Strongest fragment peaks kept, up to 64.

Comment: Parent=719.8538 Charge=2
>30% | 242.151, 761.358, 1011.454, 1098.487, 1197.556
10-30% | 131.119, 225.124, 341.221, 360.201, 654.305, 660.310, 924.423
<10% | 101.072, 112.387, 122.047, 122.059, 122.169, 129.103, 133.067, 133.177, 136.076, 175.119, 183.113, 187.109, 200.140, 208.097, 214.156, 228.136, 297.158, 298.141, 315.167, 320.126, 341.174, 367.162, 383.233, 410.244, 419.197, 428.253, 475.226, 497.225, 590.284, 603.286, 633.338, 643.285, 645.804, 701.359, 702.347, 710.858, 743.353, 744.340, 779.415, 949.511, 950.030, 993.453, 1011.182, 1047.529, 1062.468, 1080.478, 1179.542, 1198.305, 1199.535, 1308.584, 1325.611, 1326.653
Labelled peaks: Imm-Q 101.072; Imm-Y 136.076; y1 175.119; int(VS) 187.109; int(QV-CO) 200.140; a2 214.156; b2-NH3 225.124; int(QV) 228.136; b2 242.151; int(QVS-H2O) 297.158; int(QVS) 315.167; b3 341.221; y3 360.201; b4-H2O 410.244; b4 428.253; y4 475.226; y9-H2O(2+) 497.225; y5 603.286; y6-NH3 643.285; y12-H2O(2+) 654.305; y6 660.310; y7-H2O 743.353; y7 761.358; y8 924.423; y9 1011.454; y10-H2O 1080.478; y10 1098.487; y11-H2O 1179.542; y11 1197.556; y12-NH3 1308.584; y12 1325.611
Top candidate: IQVSSYTGQDGQR (prob. 99%)
Modified residues: none | Elemental formula: C59H95N19O23 | Monoisotopic mass: 1437.6848 Da | Error: +5.7 ppm | Matched intensity: 87% | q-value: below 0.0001 | Organism: Acididesulfobacillus acetoxydans | Precursor neutral mass: 1437.693 Da

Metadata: Organism(s): Acididesulfobacillus acetoxydans. The sample: strain: DSM 29876; material: cells; medium: anoxic basal medium with glycerol and yeast extract; time: mid-exponential phase; treatment: sulfate as electron acceptor (20 mM sulfate). The proteins underwent trypsin digestion. Mass spectrometer: Orbitrap Exploris 480. Fragmentation method: HCD.